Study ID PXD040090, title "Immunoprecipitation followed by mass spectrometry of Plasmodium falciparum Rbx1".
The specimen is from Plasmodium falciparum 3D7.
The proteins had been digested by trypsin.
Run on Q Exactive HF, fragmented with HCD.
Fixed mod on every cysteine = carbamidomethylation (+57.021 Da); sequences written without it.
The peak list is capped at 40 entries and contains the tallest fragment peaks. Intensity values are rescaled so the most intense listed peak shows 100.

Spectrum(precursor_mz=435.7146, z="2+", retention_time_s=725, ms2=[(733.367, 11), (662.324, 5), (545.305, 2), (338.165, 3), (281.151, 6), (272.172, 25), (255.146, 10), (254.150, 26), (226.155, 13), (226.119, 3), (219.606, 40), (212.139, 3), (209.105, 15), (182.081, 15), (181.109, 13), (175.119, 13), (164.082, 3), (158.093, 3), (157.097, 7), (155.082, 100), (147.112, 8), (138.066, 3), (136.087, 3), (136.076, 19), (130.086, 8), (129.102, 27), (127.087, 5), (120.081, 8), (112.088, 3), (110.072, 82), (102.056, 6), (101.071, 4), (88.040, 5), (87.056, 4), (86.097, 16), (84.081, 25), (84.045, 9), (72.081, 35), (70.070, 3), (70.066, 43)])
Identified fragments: y1 +R at 175.119; y2 +P at 272.172; y5 +FNE at 662.324; y6 +A at 733.367; b2 +HA at 209.105; y1-17 at 158.093; y2-17 at 255.146; b3-18 at 338.165; a2 at 181.109; Imm-P at 70.066; Imm-E-18 at 84.045; Imm-N at 87.056; Imm-E at 102.056; Imm-H at 110.072; Imm-R-17 at 112.088; Imm-F at 120.081
Candidates, best first:
- HAFNEPR (confidence 95%)
PTMs: none
Molecular formula: C38H55N13O11
Theoretical neutral mass: 869.4144 Da
Precursor error: +0.3 ppm
Bond coverage: 4 of 6
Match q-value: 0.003
From protein: 60S ribosomal protein L7, putative (PF3D7_0307200, O97250)
Residues: 232-238
Species: Plasmodium falciparum
Measured neutral mass: 869.415 Da
Order not shown by the fragments: F3-E5